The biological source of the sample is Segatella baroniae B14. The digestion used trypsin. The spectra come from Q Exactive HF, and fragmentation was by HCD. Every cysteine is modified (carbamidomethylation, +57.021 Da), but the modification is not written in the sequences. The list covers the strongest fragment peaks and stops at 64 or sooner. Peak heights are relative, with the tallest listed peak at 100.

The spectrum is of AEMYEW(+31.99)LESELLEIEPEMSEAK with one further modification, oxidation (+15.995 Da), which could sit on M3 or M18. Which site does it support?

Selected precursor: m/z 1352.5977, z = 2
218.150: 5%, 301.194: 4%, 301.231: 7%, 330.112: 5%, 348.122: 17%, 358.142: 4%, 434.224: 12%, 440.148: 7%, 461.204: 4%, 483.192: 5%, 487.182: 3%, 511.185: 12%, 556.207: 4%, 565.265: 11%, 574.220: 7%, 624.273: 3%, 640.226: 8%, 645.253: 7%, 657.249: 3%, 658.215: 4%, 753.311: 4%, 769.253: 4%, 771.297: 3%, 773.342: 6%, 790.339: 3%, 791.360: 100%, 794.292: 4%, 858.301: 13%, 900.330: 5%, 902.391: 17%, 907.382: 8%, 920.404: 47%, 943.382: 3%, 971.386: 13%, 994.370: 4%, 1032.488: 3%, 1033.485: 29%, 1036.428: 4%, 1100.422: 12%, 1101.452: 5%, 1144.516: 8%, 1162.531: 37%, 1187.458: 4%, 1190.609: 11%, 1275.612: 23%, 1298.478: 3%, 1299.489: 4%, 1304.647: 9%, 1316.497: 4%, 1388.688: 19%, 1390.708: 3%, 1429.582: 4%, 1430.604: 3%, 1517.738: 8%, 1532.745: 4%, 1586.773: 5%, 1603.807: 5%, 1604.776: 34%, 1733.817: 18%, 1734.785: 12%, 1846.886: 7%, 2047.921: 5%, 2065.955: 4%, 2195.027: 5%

M3 is the site: AEM(+15.99)YEW(+31.99)LESELLEIEPEMSEAK. The evidence from y7 at 791.360, y8 at 920.404 and y10 at 1162.531 fits M3 and not M18.

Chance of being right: 90%
Assignments:
218.150,y2
330.112,b3-H2O
348.122,b3
358.142,PEM internal
434.224,y4
440.148,EM(+15.99)Y internal
461.204,EW(+31.99)L internal
483.192,a4
487.182,EPEM internal
511.185,b4
565.265,y5
574.220,PEMSE internal
640.226,b5
645.253,PEMSEA internal
658.215,M(+15.99)YEW(+31.99) internal
773.342,y7-H2O
791.360,y7
858.301,b6
902.391,y8-H2O
907.382,b7-CH4SO
920.404,y8
943.382,a7
971.386,b7
1033.485,y9
1036.428,b8-CH4SO
1100.422,b8
1144.516,y10-H2O
1162.531,y10
1187.458,b9
1275.612,y11
1298.478,b10-H2O
1299.489,b10-H2O M+1
1316.497,b10
1388.688,y12
1429.582,b11
1517.738,y13
1586.773,y14-H2O
1604.776,y14
1733.817,y15
1846.886,y16
2047.921,y17-NH3